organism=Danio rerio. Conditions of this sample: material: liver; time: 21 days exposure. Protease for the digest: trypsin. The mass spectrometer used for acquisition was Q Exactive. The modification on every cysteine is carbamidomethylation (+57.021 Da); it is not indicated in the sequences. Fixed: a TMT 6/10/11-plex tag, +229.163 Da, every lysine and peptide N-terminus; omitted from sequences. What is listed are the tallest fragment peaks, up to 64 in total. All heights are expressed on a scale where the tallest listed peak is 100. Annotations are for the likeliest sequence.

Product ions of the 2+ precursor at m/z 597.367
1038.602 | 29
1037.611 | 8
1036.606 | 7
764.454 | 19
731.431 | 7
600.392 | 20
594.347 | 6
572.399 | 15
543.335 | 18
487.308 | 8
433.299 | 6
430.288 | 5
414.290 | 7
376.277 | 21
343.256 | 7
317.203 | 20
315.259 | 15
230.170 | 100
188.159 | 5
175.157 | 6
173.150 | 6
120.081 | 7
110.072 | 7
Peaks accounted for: 376.28 = y1, 594.35 = y3, 764.45 = y5, 317.20 = b1, 430.29 = b2, 487.31 = b3, 600.39 = b4, 731.43 = b5, 572.40 = a4, 230.17 = whole tag
Assignment: SLGLMSK
Estimated probability: 0.99
Formula: C47[13C]8H98N10[15N]2O14S; Monoisotopic mass: 1192.7255 Da; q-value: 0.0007; From protein: Group XIIB secretory phospholipase A2-like protein (pla2g12b, F1R147); Residues: 188-194; Measured neutral mass: 1192.719 Da